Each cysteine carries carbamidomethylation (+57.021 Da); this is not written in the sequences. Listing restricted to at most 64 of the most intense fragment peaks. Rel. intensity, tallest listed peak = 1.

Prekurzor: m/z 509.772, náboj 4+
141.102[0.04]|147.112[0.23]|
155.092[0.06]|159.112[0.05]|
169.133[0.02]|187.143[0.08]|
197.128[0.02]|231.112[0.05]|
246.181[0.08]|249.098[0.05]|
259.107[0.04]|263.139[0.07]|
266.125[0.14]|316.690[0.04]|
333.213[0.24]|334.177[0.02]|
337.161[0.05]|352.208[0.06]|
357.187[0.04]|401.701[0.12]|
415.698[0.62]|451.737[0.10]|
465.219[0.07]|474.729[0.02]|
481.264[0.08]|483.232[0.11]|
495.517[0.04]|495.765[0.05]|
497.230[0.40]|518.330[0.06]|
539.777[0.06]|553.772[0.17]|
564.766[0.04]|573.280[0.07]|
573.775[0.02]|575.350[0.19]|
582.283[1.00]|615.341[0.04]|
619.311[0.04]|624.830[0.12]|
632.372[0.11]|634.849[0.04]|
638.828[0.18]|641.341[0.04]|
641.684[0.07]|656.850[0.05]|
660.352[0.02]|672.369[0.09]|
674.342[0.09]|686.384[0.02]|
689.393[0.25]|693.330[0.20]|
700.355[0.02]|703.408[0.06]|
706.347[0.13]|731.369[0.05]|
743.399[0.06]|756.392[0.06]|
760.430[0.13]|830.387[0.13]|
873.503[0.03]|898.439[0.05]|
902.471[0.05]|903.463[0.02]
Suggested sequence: HQAQIDHYLGLANK(gg)SVK (0.99)
Theoretical neutral mass: 2035.0599 Da
Matched intensity: 68%
Cleavages seen: 14 of 16
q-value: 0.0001
From protein: Reticulon-4 (Rtn4, Q99P72)
Protein's organism: Mus musculus
Stretches of unproven order: H1-Q2, I5-D6
Interpreted peaks: 147.112 [y1], 246.181 [y2], 333.213 [y3], 575.350 [y4], 689.393 [y5], 760.430 [y6], 672.369 [y11 2+], 266.125 [b2], 337.161 [b3], 465.219 [b4], 693.330 [b6], 830.387 [b7], 415.698 [b7 2+], 497.230 [b8 2+], 553.772 [b9 2+], 582.283 [b10 2+], 638.828 [b11 2+], 674.342 [b12 2+], 731.369 [b13 2+], 743.399 [y6-NH3], 249.098 [b2-NH3], 573.280 [b10-H2O 2+], 573.775 [b10-NH3 2+], 334.177 [internal YLG], 357.187 [internal NK(gg)]

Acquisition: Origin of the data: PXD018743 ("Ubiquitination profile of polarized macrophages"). Sample: Mus musculus. The study profiles protein ubiquitination in mouse macrophages polarized by different stimuli. Macrophages treated with PBS (control), LPS (pro-inflammatory) or IL-4 (alternative stimulation) were subjected to ubiquitin-remnant (K-ε-GG) peptide enrichment and label-free LC-MS/MS, one run per condition. Digestion: trypsin. Run on Q Exactive, fragmented with HCD.